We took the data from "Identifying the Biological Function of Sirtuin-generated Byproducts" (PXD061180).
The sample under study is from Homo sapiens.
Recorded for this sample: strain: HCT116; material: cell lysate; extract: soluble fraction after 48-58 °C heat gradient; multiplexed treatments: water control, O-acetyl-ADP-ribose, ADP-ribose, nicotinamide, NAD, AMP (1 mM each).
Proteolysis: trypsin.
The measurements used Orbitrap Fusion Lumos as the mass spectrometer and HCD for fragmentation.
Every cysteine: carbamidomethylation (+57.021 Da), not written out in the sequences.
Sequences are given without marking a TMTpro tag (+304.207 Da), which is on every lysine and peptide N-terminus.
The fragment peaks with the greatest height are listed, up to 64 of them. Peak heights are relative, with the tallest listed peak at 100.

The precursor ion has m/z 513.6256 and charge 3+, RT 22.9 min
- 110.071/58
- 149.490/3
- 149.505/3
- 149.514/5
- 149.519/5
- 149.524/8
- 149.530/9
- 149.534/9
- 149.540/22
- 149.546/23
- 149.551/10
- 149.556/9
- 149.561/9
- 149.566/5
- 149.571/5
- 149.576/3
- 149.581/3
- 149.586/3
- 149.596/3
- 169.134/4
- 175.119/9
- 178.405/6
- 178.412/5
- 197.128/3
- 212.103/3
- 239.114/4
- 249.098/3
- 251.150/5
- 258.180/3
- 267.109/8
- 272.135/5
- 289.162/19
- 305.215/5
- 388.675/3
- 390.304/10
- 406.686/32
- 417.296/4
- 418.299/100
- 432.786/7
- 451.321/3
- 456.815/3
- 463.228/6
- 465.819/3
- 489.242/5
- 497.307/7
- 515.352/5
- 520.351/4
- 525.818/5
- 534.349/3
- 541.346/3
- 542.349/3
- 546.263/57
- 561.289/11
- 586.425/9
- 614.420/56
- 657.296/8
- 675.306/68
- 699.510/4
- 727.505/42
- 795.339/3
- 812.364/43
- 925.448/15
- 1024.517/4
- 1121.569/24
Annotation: [(175.119, "y1+"), (289.162, "y2+"), (489.242, "y4+"), (546.263, "y5+"), (675.306, "y6+"), (812.364, "y7+"), (406.686, "y7++"), (925.448, "y8+"), (463.228, "y8++"), (1024.517, "y9+"), (1121.569, "y10+"), (561.289, "y10++"), (418.299, "b1+"), (515.352, "b2+"), (614.420, "b3+"), (727.505, "b4+"), (432.786, "b5++"), (497.307, "b6++"), (525.818, "b7++"), (272.135, "y2-NH3+"), (657.296, "y6-H2O+"), (795.339, "y7-NH3+"), (390.304, "a1+"), (586.425, "a3+"), (699.510, "a4+"), (169.134, "internal PV-CO"), (197.128, "internal PV"), (239.114, "internal HE-CO"), (249.098, "internal HE-H2O"), (251.150, "internal LH"), (267.109, "internal HE"), (110.071, "imm. H"), (305.215, "cleaved tag")]
Candidate: IPVLHEGAENR, 99%
Chemical formula: C61[13C]7H112N18[15N]2O20; Theoretical neutral mass: 1537.8537 Da; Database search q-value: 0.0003; Observed mass: 1537.855 Da; Order not fixed by the main ion series: A8-E9